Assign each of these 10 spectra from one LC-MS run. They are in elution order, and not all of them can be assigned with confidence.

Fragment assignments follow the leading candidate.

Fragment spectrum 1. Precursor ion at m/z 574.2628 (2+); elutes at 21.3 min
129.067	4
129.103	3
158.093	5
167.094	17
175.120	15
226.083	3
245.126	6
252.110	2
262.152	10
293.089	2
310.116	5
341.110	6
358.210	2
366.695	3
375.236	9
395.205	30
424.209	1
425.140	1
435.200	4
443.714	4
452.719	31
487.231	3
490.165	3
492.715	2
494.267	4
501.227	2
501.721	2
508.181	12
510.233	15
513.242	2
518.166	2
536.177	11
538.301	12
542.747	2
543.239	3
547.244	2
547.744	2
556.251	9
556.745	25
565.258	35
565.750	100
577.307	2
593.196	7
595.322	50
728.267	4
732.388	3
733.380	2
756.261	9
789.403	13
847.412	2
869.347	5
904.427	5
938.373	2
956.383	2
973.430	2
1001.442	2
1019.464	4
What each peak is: [(175.12, "y1 +R"), (262.15, "y2 +S"), (375.24, "y3 +I"), (538.30, "y4 +Y"), (595.32, "y5 +G"), (789.40, "y6 +H(cam)"), (395.21, "y6++"), (904.43, "y7 +D"), (452.72, "y7++"), (1019.46, "y8 +D"), (510.23, "y8++"), (158.09, "y1-NH3"), (245.13, "y2-NH3"), (358.21, "y3-NH3"), (577.31, "y5-H2O"), (443.71, "y7-H2O++"), (1001.44, "y8-H2O"), (501.23, "y8-H2O++"), (501.72, "y8-NH3++"), (226.08, "b2-H2O"), (341.11, "b3-H2O"), (536.18, "b4-NH3"), (593.20, "b5-NH3"), (756.26, "b6-NH3"), (869.35, "b7-NH3"), (956.38, "b8-NH3"), (565.26, "parent-H2O++"), (565.75, "parent-NH3++"), (252.11, "internal H(cam)G"), (310.12, "internal DH(cam)"), (425.14, "internal DDH(cam)")]
Proposed sequence: QDDH(cam)GYISR
ID confidence: 75%

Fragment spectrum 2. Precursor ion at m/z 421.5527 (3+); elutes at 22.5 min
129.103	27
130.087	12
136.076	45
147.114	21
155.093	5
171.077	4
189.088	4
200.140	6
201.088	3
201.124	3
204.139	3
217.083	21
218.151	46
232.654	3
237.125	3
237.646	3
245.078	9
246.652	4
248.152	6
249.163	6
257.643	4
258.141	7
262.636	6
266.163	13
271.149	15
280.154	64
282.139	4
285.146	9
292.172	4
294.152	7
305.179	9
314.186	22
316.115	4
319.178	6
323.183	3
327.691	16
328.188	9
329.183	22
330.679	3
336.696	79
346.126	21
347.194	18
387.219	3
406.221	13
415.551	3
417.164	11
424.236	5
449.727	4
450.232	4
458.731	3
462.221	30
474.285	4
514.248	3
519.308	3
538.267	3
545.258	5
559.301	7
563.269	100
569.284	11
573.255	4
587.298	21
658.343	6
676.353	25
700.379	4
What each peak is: [(147.11, "y1 +K"), (218.15, "y2 +A"), (347.19, "y3 +E"), (462.22, "y4 +N(deam)"), (563.27, "y5 +T"), (282.14, "y5++"), (676.35, "y6 +L"), (266.16, "b2 +HK"), (323.18, "b3 +G"), (424.24, "b4 +T"), (587.30, "b5 +Y"), (294.15, "b5++"), (700.38, "b6 +L"), (458.73, "b8++ +TN(deam)"), (129.10, "y1-H2O"), (130.09, "y1-NH3"), (200.14, "y2-H2O"), (201.12, "y2-NH3"), (329.18, "y3-H2O"), (545.26, "y5-H2O"), (658.34, "y6-H2O"), (248.15, "b2-H2O"), (406.22, "b4-H2O"), (569.28, "b5-H2O"), (285.15, "b5-H2O++"), (449.73, "b8-H2O++"), (514.25, "b9-H2O++"), (559.30, "a5"), (415.55, "parent-H2O+++"), (189.09, "internal TN(deam)-CO"), (201.09, "internal EA"), (217.08, "internal TN(deam)"), (245.08, "internal N(deam)E"), (316.12, "internal N(deam)EA"), (346.13, "internal TN(deam)E"), (417.16, "internal TN(deam)EA"), (136.08, "Imm-Y"), (450.23, "b8-H2O++ iso1")]
Proposed sequence: HKGTYLTN(deam)EAK
ID confidence: 99%

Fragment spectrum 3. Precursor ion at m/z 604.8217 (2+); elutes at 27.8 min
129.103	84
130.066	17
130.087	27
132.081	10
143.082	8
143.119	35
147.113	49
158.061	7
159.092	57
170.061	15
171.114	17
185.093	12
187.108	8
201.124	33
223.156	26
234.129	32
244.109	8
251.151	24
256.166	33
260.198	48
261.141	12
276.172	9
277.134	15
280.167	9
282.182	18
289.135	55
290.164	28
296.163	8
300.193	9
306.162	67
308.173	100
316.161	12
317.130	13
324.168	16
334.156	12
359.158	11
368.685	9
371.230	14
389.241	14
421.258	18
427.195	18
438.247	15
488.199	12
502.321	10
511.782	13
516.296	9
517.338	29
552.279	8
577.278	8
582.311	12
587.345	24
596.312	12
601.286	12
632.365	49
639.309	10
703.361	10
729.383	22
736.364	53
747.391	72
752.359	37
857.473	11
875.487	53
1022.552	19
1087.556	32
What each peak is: [(147.11, "y1 +K"), (260.20, "y2 +I"), (389.24, "y3 +E"), (517.34, "y4 +K"), (632.37, "y5 +D"), (747.39, "y6 +N(deam)"), (875.49, "y7 +K"), (438.25, "y7++"), (1022.55, "y8 +F"), (511.78, "y8++"), (334.16, "b2 +WF"), (577.28, "b4 +KN(deam)"), (129.10, "y1-H2O"), (130.09, "y1-NH3"), (371.23, "y3-H2O"), (308.17, "y5-NH3++"), (729.38, "y6-H2O"), (857.47, "y7-H2O"), (306.16, "a2"), (596.31, "parent-NH3++"), (276.17, "internal FK"), (359.16, "internal KN(deam)D"), (488.20, "internal N(deam)DKE"), (159.09, "Imm-W")]
Proposed sequence: WFKN(deam)DKEIK
ID confidence: 99%

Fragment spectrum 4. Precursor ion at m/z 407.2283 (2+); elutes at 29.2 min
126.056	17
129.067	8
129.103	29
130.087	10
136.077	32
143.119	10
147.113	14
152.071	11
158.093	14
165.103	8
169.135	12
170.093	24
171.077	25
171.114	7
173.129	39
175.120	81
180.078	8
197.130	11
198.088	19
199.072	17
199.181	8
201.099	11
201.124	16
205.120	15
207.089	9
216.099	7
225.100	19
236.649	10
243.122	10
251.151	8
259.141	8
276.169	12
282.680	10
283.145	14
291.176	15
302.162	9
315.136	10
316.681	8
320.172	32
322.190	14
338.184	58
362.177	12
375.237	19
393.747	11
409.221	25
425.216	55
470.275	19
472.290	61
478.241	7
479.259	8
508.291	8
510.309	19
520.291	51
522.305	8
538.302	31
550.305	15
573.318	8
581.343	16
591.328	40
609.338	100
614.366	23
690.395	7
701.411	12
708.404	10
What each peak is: [(205.12, "y2 +VS"), (201.12, "b2 +SL"), (338.18, "b3 +H"), (425.22, "b4 +S"), (538.30, "b5 +I"), (609.34, "b6 +A"), (708.40, "b7 +V"), (320.17, "b3-H2O"), (520.29, "b5-H2O"), (591.33, "b6-H2O"), (690.40, "b7-H2O"), (173.13, "a2"), (510.31, "a5"), (581.34, "a6"), (409.22, "internal HSIA")]
Proposed sequence: SLHSIAVS
ID confidence: 98%

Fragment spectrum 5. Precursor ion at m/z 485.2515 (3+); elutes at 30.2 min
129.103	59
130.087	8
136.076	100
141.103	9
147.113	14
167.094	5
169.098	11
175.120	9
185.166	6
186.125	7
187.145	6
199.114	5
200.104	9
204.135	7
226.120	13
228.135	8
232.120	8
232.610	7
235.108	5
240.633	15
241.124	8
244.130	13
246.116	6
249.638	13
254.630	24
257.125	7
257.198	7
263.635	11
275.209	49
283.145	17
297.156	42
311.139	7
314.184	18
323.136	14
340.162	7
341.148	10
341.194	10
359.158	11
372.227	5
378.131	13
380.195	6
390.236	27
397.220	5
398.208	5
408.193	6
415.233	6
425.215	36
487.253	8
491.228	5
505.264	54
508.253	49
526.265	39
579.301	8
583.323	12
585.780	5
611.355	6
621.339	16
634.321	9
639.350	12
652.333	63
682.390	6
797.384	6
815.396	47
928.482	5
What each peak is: [(147.11, "y1 +K"), (275.21, "y2 +K"), (390.24, "y3 +D"), (505.26, "y4 +D"), (652.33, "y5 +F"), (815.40, "y6 +Y"), (928.48, "y7 +L"), (579.30, "y9++ +QT"), (169.10, "b2 +PA"), (297.16, "b3 +Q"), (425.22, "b4 +Q"), (526.27, "b5 +T"), (639.35, "b6 +L"), (129.10, "y1-H2O"), (130.09, "y1-NH3"), (257.20, "y2-H2O"), (372.23, "y3-H2O"), (487.25, "y4-H2O"), (244.13, "y4-H2O++"), (634.32, "y5-H2O"), (797.38, "y6-H2O"), (508.25, "b5-H2O"), (621.34, "b6-H2O"), (141.10, "a2"), (397.22, "a4"), (611.36, "a6"), (200.10, "internal AQ"), (257.13, "internal QQ"), (283.15, "internal YF-CO"), (311.14, "internal YF"), (359.16, "internal DDK"), (378.13, "internal FDD"), (136.08, "Imm-Y")]
Proposed sequence: PAQQTLYFDDKK
ID confidence: 99%

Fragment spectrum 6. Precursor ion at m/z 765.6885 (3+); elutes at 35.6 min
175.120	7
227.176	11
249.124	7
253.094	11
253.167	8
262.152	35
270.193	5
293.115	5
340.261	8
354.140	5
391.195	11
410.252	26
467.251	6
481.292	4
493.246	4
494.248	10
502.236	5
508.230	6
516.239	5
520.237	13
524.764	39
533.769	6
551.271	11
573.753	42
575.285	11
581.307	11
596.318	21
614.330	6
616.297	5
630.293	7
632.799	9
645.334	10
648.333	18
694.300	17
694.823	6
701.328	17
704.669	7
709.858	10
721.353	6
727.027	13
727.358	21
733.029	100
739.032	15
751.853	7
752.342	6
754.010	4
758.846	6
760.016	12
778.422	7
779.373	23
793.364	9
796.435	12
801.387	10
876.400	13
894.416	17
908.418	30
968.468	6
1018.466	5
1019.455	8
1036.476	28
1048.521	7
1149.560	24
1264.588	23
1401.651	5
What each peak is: [(175.12, "y1 +R"), (262.15, "y2 +S"), (391.20, "y3 +E"), (520.24, "y4 +E"), (648.33, "y5 +K"), (779.37, "y6 +M"), (908.42, "y7 +E"), (1036.48, "y8 +Q"), (1149.56, "y9 +L"), (575.29, "y9++"), (1264.59, "y10 +D"), (632.80, "y10++"), (1401.65, "y11 +H"), (701.33, "y11++"), (751.85, "y12++ +T"), (801.39, "y13++ +V"), (270.19, "b2 +LR"), (508.23, "b4 +GT(ph)"), (694.30, "b6 +AD"), (793.36, "b7 +V"), (894.42, "b8 +T"), (516.24, "b9++ +H"), (573.75, "b10++ +D"), (630.29, "b11++ +L"), (758.85, "b13++ +QE"), (1018.47, "y8-H2O"), (1019.46, "y8-NH3"), (253.17, "b2-NH3"), (410.25, "b4-H3PO4"), (481.29, "b5-H3PO4"), (596.32, "b6-H3PO4"), (796.44, "b8-H3PO4"), (876.40, "b8-H2O"), (467.25, "b9-H3PO4++"), (1048.52, "b10-H3PO4"), (524.76, "b10-H3PO4++"), (581.31, "b11-H3PO4++"), (645.33, "b12-H3PO4++"), (709.86, "b13-H3PO4++"), (968.47, "b17-H3PO4++"), (733.03, "parent-H3PO4+++"), (760.02, "parent-NH3+++"), (253.09, "internal HD"), (354.14, "internal THD"), (502.24, "internal LQEM")]
Proposed sequence: LRGT(ph)ADVTHDLQEMKEESR
ID confidence: 98%

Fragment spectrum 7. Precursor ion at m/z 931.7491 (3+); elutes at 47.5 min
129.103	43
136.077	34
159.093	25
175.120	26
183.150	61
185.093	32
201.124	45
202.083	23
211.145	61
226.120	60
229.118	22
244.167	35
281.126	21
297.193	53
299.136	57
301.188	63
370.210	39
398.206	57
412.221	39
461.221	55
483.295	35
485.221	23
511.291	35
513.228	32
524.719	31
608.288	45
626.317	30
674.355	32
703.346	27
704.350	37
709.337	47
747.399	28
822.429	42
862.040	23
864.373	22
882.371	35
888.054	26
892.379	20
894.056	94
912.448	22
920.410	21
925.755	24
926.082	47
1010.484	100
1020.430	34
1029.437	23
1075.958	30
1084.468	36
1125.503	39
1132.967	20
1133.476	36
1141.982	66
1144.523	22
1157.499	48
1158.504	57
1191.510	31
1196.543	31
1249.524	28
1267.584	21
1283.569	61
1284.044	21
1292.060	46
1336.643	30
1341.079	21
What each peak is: none made
Proposed sequence: unknown

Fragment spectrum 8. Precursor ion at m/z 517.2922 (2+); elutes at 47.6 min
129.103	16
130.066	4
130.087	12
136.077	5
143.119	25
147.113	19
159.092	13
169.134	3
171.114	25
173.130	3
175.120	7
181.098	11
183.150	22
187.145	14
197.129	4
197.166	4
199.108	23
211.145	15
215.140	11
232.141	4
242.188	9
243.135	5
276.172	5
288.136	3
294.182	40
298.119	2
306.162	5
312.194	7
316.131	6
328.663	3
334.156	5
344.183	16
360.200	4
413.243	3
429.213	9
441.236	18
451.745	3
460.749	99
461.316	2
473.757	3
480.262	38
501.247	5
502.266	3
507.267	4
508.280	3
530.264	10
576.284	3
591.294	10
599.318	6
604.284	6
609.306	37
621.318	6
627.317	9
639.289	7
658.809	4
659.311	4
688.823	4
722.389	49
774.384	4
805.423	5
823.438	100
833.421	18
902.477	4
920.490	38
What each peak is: [(147.11, "y1 +K"), (294.18, "y2 +F"), (480.26, "y3 +W"), (609.31, "y4 +E"), (722.39, "y5 +I"), (823.44, "y6 +T"), (920.49, "y7 +P"), (460.75, "y7++"), (211.15, "b2 +LP"), (312.19, "b3 +T"), (129.10, "y1-H2O"), (130.09, "y1-NH3"), (276.17, "y2-H2O"), (591.29, "y4-H2O"), (805.42, "y6-H2O"), (902.48, "y7-H2O"), (451.75, "y7-H2O++"), (183.15, "a2"), (171.11, "internal PT-CO"), (181.10, "internal PT-H2O"), (187.15, "internal TI-CO"), (197.13, "internal TI-H2O"), (199.11, "internal PT"), (215.14, "internal TI"), (243.14, "internal IE"), (288.14, "internal EW-CO"), (298.12, "internal EW-H2O"), (306.16, "internal WF-CO"), (316.13, "internal EW"), (334.16, "internal WF"), (344.18, "internal TIE"), (429.21, "internal IEW"), (441.24, "internal PTIE"), (530.26, "internal TIEW"), (576.28, "internal IEWF"), (627.32, "internal PTIEW"), (774.38, "internal PTIEWF"), (159.09, "Imm-W")]
Proposed sequence: LPTIEWFK
ID confidence: 99%

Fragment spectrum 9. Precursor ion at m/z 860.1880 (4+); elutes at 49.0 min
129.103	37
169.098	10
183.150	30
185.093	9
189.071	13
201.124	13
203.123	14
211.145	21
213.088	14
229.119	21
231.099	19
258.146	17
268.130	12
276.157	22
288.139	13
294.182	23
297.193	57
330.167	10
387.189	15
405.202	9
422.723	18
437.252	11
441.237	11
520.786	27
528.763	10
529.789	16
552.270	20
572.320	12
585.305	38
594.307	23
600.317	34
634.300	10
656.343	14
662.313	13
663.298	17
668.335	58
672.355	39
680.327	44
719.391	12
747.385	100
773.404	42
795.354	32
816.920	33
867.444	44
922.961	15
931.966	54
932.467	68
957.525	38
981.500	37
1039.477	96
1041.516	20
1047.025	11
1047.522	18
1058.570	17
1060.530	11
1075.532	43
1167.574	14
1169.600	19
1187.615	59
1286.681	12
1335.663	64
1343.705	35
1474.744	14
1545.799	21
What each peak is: [(276.16, "y2 +EK"), (405.20, "y3 +E"), (552.27, "y4 +F"), (680.33, "y5 +Q"), (795.35, "y6 +N(deam)"), (1039.48, "y8 +PF"), (1167.57, "y9 +K"), (1335.66, "y11 +PA"), (668.34, "y11++"), (1545.80, "y13 +PL"), (773.40, "y13++"), (816.92, "y14++ +S"), (867.44, "y15++ +T"), (931.97, "y16++ +E"), (981.50, "y17++ +V"), (1047.03, "y18++ +M"), (1075.53, "y19++ +G"), (437.25, "b4"), (600.32, "b5 +Y"), (747.39, "b6 +F"), (422.72, "b7++ +P"), (957.53, "b8 +L"), (1058.57, "b9 +T"), (529.79, "b9++"), (1187.62, "b10 +E"), (594.31, "b10++"), (1286.68, "b11 +V"), (1343.71, "b12 +G"), (672.36, "b12++"), (1474.74, "b13 +M"), (129.10, "y1-H2O"), (258.15, "y2-H2O"), (387.19, "y3-H2O"), (662.31, "y5-H2O"), (663.30, "y5-NH3"), (922.96, "y16-H2O++"), (520.79, "b9-H2O++"), (1169.60, "b10-H2O"), (585.31, "b10-H2O++"), (572.32, "a5"), (719.39, "a6"), (169.10, "internal PA"), (183.15, "internal PL-CO"), (185.09, "internal SP"), (189.07, "internal GM"), (201.12, "internal EV-CO"), (211.15, "internal PL"), (213.09, "internal TE-H2O"), (229.12, "internal EV"), (231.10, "internal TE"), (288.14, "internal VGM"), (297.19, "internal PAK"), (330.17, "internal TEV"), (441.24, "internal PLTE"), (656.34, "internal PAKPFN(deam)"), (932.47, "y16++ iso1"), (1047.52, "y18++ iso1")]
Proposed sequence: IVSHYFPLTEVGMVETSPLPAKPFN(deam)QFEEK picked at isotope +2
ID confidence: 90%

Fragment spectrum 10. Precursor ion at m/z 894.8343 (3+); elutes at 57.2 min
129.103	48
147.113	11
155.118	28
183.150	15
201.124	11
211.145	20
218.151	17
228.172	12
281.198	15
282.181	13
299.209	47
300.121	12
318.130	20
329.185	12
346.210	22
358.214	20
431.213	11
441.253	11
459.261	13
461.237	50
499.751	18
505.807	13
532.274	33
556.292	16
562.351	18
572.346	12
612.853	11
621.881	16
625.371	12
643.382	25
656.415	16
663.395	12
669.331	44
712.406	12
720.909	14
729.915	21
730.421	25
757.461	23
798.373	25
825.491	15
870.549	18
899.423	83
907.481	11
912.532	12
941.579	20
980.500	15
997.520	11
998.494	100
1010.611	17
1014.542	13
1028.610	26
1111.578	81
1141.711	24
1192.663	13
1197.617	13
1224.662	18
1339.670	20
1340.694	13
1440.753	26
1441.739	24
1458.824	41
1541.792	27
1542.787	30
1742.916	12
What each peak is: [(147.11, "y1 +K"), (218.15, "y2 +A"), (346.21, "y3 +Q"), (461.24, "y4 +N(deam)"), (532.27, "y5 +A"), (669.33, "y6 +H"), (798.37, "y7 +E"), (899.42, "y8 +T"), (998.49, "y9 +V"), (499.75, "y9++"), (1111.58, "y10 +I"), (556.29, "y10++"), (1224.66, "y11 +I"), (1440.75, "y13 +TD"), (1541.79, "y14 +T"), (228.17, "b2 +KV"), (299.21, "b3 +A"), (656.42, "b6 +PLF"), (757.46, "b7 +T"), (870.55, "b8 +L"), (941.58, "b9 +A"), (1028.61, "b10 +S"), (1141.71, "b11 +I"), (621.88, "b12++ +T"), (1458.82, "b14 +TD"), (729.92, "b14++"), (129.10, "y1-H2O"), (201.12, "y2-NH3"), (329.19, "y3-NH3"), (211.15, "b2-NH3"), (281.20, "b3-H2O"), (282.18, "b3-NH3"), (1010.61, "b10-H2O"), (505.81, "b10-H2O++"), (562.35, "b11-H2O++"), (663.40, "b13-H2O++"), (720.91, "b14-H2O++"), (300.12, "internal TTD-H2O"), (318.13, "internal TTD"), (358.21, "internal PLF"), (431.21, "internal ITTD"), (459.26, "internal PLFT"), (572.35, "internal PLFTL"), (643.38, "internal PLFTLA"), (730.42, "b14++ iso1"), (1542.79, "y14 iso1")]
Proposed sequence: KVAPLFTLASITTDIIVTEHAN(deam)QAK
ID confidence: 95%

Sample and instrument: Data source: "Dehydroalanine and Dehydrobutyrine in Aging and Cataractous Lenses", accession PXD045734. This one is from Homo sapiens. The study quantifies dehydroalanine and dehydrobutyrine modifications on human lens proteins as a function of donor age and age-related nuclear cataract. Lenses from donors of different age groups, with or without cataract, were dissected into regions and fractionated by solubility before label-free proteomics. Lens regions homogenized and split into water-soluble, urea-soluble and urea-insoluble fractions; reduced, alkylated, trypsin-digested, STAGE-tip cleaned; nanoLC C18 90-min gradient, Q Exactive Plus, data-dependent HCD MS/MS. Sample details: material: lens fiber cells; extract: urea-insoluble fraction; lens region: inner nucleus. Digestion enzyme: trypsin. The peptide ions were fragmented by HCD.